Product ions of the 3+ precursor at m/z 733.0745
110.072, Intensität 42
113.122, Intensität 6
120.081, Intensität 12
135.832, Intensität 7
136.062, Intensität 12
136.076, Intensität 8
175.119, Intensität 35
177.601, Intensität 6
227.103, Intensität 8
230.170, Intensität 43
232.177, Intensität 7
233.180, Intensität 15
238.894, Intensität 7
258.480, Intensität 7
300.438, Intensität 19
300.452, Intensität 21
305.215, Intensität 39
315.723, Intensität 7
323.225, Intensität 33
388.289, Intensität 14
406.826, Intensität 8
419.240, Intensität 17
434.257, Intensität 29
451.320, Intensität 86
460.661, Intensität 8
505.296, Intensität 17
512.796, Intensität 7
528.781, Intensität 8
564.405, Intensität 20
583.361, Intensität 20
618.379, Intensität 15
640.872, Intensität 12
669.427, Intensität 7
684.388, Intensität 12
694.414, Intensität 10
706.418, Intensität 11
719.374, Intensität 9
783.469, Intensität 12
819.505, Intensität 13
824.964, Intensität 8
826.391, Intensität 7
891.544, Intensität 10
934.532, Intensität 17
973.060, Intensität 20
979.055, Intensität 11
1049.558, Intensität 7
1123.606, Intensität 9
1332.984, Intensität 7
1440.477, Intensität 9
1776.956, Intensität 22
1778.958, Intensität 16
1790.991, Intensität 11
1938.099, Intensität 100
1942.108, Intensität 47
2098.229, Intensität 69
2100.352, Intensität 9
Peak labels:
- 451.32: y1 +K(+304.21)
- 564.41: y2 +L
- 434.26: b1 +(+304.21)-E
- 505.30: b2 +A
- 618.38: b3 +L
- 583.36: b5++ +K(+304.21)D
- 640.87: b6++ +D
- 819.51: y4-H3PO4
- 934.53: y5-H3PO4
- 1049.56: y6-H3PO4
- 824.96: b9-H3PO4++
- 305.22: tag ion
Best match: (+304.21)-EALK(+304.21)DDS(+79.97)WLK(+304.21) (confidence 99%)
Modifications: a TMTpro tag on the N-terminus, a TMTpro tag on K4, phosphorylation on S7 and a TMTpro tag on K10
Chemical formula: C78[13C]21H161N16[15N]6O30P
Calculated monoisotopic mass: 2196.2013 Da
Mass error: +0.2 ppm
Explained intensity: 27%
Bond coverage: 7 of 9
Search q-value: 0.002
Species: Homo sapiens
Measured neutral mass: 2196.202 Da
Specificity: one end was not made by the enzyme

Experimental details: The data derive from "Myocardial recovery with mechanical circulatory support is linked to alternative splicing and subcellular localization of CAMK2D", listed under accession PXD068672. The sample was prepared from Homo sapiens. Sample details: material: left ventricular myocardium. Peptides were generated by digestion with trypsin. Data were collected on Q Exactive HF-X. The peak lists were processed by MaxQuant, which moves fragments of known charge to their 1+ m/z.